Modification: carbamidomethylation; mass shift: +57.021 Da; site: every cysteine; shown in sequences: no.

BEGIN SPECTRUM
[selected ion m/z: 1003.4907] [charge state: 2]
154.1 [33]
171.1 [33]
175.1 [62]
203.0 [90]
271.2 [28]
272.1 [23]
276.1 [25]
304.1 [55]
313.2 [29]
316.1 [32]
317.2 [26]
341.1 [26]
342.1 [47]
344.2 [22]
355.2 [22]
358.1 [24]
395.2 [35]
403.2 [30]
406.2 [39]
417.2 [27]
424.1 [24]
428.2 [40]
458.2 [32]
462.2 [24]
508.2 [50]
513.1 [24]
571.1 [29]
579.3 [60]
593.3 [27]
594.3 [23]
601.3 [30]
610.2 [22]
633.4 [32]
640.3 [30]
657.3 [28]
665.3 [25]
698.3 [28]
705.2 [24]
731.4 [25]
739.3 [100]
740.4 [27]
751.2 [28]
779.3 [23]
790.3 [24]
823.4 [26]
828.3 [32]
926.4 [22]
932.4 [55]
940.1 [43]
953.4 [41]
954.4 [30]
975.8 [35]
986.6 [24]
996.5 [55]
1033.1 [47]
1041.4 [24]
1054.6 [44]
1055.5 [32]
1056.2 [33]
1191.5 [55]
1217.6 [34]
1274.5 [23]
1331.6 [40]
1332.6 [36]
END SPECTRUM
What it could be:
- MAISGGSAGGYTTLCALTFK: very high, 99%
Modifications: only the fixed ones
Elemental formula: C87H140N22O28S2
Precursor mass error: +1.0 ppm
Share of listed intensity explained: 37%
Backbone bonds with an ion: 12 of 19
Protein's organism: Trichodesmium erythraeum
Neutral mass: 2004.967 Da
Labelled peaks: 175.1: a2, 203.0: b2, 276.1: y2-H2O, 316.1: b3, 395.2: y3, 403.2: b4, 508.2: y4, 579.3: y5, 657.3: b8-H2O, 739.3: y6, 740.4: y6 isotope, 953.4: y8, 954.4: y8 isotope, 1054.6: y9, 1055.5: y9 isotope, 1217.6: y10, 1274.5: y11, 1331.6: y12, 1332.6: y12 isotope

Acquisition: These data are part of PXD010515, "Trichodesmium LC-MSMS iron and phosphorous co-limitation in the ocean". Species: Trichodesmium erythraeum IMS101. Sample conditions: strain: IMS101. Digested with trypsin. The data come from Orbitrap Fusion. The fragment scans are low resolution (about ±0.5 m/z).